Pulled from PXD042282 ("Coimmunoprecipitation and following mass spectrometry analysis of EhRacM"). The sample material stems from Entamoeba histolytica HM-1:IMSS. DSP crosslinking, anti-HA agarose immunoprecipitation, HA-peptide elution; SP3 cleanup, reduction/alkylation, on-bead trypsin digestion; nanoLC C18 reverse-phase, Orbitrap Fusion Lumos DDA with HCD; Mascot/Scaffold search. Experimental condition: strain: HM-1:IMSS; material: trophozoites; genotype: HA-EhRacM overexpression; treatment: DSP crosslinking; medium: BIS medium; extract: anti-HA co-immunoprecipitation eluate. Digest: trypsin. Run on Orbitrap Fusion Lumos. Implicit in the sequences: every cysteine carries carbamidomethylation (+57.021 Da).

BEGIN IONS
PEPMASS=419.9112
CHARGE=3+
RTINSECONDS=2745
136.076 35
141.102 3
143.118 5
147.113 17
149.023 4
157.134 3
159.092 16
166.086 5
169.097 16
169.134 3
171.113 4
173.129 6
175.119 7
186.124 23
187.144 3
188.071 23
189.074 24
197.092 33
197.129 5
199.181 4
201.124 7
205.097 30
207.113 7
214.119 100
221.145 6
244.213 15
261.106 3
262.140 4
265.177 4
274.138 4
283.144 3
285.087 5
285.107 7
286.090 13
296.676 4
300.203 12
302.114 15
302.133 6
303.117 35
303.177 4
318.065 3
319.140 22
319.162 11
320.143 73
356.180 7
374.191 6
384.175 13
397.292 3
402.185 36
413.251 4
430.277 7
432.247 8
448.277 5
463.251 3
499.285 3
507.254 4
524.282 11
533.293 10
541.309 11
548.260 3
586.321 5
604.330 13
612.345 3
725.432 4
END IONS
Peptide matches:
#1 KGLNQLATLGDK, confident
Modified residues: none
Molecular formula: C54H96N16O18
Error: +2.3 ppm
Matched intensity: 18%
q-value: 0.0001
From protein: Acid phosphatase, putative (EHI_146950, C4M8S6)
Residues: 111-122
Residues the ladder does not order: K1-G2, L3-N4
Explained peaks:
141.102 b3-H2O++
147.113 y1
169.097 b2-NH3
186.124 b2
262.140 y2
302.133 y3-NH3
319.162 y3
413.251 b4
432.247 y4
524.282 b5-NH3
533.293 y5
541.309 b5
586.321 y6-H2O
604.330 y6
725.432 b7